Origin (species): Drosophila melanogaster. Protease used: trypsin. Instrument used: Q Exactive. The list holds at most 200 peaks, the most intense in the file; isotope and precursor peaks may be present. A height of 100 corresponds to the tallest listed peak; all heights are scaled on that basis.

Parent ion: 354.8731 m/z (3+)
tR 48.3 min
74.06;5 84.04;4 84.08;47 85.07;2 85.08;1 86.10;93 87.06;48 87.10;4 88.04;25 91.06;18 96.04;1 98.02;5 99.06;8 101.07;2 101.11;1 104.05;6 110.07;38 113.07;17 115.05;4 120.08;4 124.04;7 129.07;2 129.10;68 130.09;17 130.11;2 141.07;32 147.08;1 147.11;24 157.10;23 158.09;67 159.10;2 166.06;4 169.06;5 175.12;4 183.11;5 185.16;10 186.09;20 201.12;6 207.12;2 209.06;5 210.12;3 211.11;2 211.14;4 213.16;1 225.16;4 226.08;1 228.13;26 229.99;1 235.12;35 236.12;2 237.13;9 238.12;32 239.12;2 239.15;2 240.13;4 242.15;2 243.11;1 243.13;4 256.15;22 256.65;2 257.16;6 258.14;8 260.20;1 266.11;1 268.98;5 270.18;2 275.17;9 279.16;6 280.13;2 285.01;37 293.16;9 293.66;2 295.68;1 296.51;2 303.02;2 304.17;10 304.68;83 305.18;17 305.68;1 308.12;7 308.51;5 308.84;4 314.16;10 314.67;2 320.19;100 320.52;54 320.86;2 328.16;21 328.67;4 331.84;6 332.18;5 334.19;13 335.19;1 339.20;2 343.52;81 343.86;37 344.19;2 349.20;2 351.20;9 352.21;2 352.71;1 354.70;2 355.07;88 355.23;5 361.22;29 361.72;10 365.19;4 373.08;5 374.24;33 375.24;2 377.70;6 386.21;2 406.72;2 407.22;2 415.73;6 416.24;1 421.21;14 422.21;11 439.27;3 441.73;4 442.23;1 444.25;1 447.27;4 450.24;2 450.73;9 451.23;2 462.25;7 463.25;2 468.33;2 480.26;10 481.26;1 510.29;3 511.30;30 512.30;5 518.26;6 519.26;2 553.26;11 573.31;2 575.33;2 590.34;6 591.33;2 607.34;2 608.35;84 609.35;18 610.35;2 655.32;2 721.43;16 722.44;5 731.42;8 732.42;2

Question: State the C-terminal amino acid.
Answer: Lysine, K.

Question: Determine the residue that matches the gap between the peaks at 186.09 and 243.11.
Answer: A difference of 57.02 is observed; it matches glycine (G), residue mass 57.02.

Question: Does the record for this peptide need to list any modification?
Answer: Modifications to report: none.

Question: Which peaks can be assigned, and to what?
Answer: {"86.10": "L/I immonium", "608.35": "y5", "304.68": "y5^2", "129.10": "y1-18", "158.09": "a2", "87.06": "a1", "84.08": "K-17 immonium", "110.07": "H immonium", "235.12": "int(PH)", "374.24": "y3", "511.30": "y4", "361.22": "y6^2", "228.13": "int(VQ)", "147.11": "y1", "157.10": "int(GV)", "256.15": "y4^2", "186.09": "b2", "609.35": "y5 isotope", "130.09": "y1-17", "305.18": "y5^2 isotope", "721.43": "y6", "334.19": "int(PHV)", "361.72": "y6^2 isotope", "185.16": "int(VL-28)", "275.17": "y2", "237.13": "int(HV)", "258.14": "y2-17", "462.25": "int(PHVQ)", "257.16": "y2-18", "512.30": "y4 isotope", "169.06": "b2-17", "722.44": "y6 isotope", "74.06": "y1^2", "211.14": "int(LP)", "447.27": "int(VLPH)", "365.19": "int(HVQ)", "84.04": "Q-17 immonium", "87.10": "L/I immonium isotope", "439.27": "y8^2", "207.12": "int(PH-28)", "375.24": "y3 isotope", "101.07": "Q immonium", "256.65": "y4^2 isotope", "129.07": "int(AG)", "130.11": "y1-18 isotope", "610.35": "y5 2nd isotope", "159.10": "a2 isotope", "270.18": "int(GVL)", "349.20": "precursor-17^3", "386.21": "b8-17^2", "450.24": "b9-17^2", "463.25": "int(PHVQ) isotope", "236.12": "int(PH) isotope", "243.11": "b3", "335.19": "int(PHV) isotope", "213.16": "int(VL)", "226.08": "b3-17", "305.68": "y5^2 2nd isotope", "85.08": "K-17 immonium isotope", "101.11": "K immonium"}

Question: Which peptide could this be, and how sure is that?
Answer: NAGVLPHVQK 0.99

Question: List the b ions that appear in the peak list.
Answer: b2 and b3.